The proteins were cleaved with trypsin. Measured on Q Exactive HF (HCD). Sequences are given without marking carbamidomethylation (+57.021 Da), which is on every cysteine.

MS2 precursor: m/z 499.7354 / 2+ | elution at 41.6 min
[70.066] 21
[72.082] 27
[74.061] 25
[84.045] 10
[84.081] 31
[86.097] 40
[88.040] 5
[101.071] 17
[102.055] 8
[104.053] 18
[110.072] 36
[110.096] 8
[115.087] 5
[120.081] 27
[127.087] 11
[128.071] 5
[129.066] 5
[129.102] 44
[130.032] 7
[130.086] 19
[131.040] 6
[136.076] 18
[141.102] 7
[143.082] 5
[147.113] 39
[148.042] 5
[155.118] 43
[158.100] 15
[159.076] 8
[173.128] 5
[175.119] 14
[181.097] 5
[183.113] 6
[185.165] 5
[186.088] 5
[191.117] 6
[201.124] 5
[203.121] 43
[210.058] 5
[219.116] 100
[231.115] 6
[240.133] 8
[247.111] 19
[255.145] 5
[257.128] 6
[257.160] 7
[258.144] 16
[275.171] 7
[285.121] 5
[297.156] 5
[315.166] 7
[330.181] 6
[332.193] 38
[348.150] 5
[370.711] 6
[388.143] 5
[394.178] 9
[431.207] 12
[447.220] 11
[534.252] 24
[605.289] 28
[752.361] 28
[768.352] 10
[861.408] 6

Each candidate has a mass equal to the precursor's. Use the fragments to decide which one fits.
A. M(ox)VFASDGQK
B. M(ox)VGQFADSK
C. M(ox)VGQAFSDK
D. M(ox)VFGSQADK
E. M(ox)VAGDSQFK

Candidate A. Matched b and y fragment ions: 9 for A, 3 for B, 3 for C, 5 for D and 3 for E.

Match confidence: 0.99
Labelled peaks:
147.113	y1
275.171	y2
332.193	y3
447.220	y4
534.252	y5
605.289	y6
752.361	y7
247.111	b2
394.178	b3
129.102	y1-H2O
130.086	y1-NH3
257.160	y2-H2O
258.144	y2-NH3
315.166	y3-NH3
183.113	b2-CH4SO
330.181	b3-CH4SO
219.116	a2
159.076	internal-AS
186.088	internal-GQ
72.082	imm. V
84.045	imm. Q-NH3
84.081	imm. K-NH3
88.040	imm. D
101.071	imm. Q
104.053	imm. M
120.081	imm. F